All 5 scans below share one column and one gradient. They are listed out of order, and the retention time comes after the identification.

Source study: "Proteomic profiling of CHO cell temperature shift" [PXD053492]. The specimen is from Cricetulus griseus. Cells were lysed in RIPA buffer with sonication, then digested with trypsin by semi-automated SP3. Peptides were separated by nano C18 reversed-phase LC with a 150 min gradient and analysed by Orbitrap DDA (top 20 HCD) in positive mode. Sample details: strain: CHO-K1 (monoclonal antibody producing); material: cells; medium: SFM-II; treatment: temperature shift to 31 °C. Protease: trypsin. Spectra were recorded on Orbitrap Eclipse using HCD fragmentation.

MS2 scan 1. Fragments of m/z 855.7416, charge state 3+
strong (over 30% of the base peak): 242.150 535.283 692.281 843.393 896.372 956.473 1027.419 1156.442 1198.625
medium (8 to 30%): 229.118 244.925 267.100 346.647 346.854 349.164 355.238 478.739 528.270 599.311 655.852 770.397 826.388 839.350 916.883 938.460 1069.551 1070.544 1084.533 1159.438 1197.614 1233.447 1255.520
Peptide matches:
* APMLDESVIIQLVEMGFPMDACR	99%
Ion assignments: 229.118 (int. LD), 242.150 (int. IQ), 346.647 (y6^2), 349.164 (y3), 692.281 (y6), 839.350 (y7), 843.393 (b8), 896.372 (y8), 938.460 (b9-H2O), 956.473 (b9), 1027.419 (y9), 1069.551 (b10), 1156.442 (y10), 1197.614 (b11), 1198.625 (b11 iso1), 1255.520 (y11)
tR = 143.9 min

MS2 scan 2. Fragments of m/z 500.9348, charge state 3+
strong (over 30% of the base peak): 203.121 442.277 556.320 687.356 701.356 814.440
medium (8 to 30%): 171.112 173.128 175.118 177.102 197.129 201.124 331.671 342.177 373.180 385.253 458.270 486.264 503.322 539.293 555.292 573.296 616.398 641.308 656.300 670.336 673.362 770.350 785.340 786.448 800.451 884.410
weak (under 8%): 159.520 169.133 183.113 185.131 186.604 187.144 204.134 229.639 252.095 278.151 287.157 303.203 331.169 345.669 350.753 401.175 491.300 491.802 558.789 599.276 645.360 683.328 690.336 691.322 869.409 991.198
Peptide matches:
* RDTLSQLMNGPIR	99%
Ion assignments: 173.128 (int. LS-CO), 175.118 (y1), 183.113 (int. LS-H2O), 201.124 (int. LS), 278.151 (b5-H2O^2), 287.157 (b5^2), 342.177 (b6-H2O^2), 373.180 (b3), 385.253 (y3), 442.277 (y4), 458.270 (a4), 486.264 (b4), 539.293 (y5-NH3), 555.292 (b5-H2O), 556.320 (y5), 573.296 (b5), 670.336 (y6-NH3), 673.362 (a6), 687.356 (y6), 701.356 (b6), 786.448 (a7), 800.451 (y7), 814.440 (b7)
tR = 73.7 min

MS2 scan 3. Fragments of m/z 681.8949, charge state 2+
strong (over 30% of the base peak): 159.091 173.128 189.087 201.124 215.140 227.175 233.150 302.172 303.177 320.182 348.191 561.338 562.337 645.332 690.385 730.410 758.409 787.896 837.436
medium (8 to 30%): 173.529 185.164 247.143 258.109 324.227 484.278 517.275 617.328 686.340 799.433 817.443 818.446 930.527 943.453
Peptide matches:
* SLFVQELLLSTL	99%
Ion assignments: 173.128 (a2), 189.087 (int. ST), 201.124 (b2), 215.140 (y2-H2O), 227.175 (int. LL), 233.150 (y2), 247.143 (int. FV), 258.109 (int. QE), 302.172 (y3-H2O), 320.182 (y3), 348.191 (b3), 484.278 (int. QELL), 799.433 (b7-H2O), 817.443 (b7), 818.446 (b7 iso1), 930.527 (b8)
tR = 144.3 min

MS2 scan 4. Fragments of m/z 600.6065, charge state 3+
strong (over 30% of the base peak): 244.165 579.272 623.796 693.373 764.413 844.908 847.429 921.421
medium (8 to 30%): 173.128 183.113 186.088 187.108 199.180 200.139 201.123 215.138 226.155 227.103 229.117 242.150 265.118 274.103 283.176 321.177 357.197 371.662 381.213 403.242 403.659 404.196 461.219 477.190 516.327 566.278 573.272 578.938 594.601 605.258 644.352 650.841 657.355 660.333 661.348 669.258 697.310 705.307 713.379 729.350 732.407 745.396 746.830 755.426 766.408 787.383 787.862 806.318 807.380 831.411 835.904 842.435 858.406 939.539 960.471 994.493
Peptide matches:
* RVFITDDFHDM(ox)M(diox)PK	90%
Ion assignments: 226.155 (y2-H2O), 244.165 (y2), 371.662 (y6-CH4SO^2), 403.242 (b3), 403.659 (y6^2), 477.190 (y7^2), 516.327 (b4), 566.278 (b9^2), 579.272 (p-CH4SO^3), 594.601 (p-H2O^3), 605.258 (y5-CH4SO), 623.796 (b10^2), 669.258 (y5), 697.310 (b11^2), 732.407 (b6), 806.318 (y6), 847.429 (b7), 994.493 (b8)
tR = 80.0 min

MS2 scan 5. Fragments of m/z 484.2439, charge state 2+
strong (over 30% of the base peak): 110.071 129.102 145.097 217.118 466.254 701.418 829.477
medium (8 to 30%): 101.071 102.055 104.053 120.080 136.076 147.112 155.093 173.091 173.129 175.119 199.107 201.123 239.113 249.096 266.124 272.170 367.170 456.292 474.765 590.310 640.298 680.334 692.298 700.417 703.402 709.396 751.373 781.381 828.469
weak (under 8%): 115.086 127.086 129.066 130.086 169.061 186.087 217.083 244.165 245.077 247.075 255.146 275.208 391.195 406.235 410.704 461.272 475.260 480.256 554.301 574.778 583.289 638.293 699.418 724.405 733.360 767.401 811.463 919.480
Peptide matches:
* THQIEAAPT	98%
Ion assignments: 101.071 (imm(Q)), 102.055 (y1-H2O), 110.071 (imm(H)), 199.107 (y2-H2O), 217.118 (y2), 239.113 (b2), 367.170 (b3), 480.256 (b4), 680.334 (b6), 733.360 (b7-H2O), 751.373 (b7)
tR = 28.2 min